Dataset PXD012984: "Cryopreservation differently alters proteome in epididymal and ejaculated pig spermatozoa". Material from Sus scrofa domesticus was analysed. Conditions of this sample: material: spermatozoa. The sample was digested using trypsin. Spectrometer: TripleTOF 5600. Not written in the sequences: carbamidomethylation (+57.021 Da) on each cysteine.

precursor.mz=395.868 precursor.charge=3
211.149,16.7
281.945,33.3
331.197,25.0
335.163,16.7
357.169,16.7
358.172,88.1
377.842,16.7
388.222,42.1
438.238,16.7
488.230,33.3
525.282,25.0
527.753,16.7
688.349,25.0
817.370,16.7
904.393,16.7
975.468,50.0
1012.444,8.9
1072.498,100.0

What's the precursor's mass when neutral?
It is 1184.582 Da, since (m/z − 1.00728) × 3 gives that value.

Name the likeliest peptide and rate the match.
IPASEYHGPSK (confidence 0.99)

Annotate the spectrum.
y3 at 331.197 | y10+++ at 358.172 | y4 at 388.222 | y9++ at 488.230 | y5 at 525.282 | y10-H2O++ at 527.753 | y6 at 688.349 | y7 at 817.370 | y9 at 975.468 | y10 at 1072.498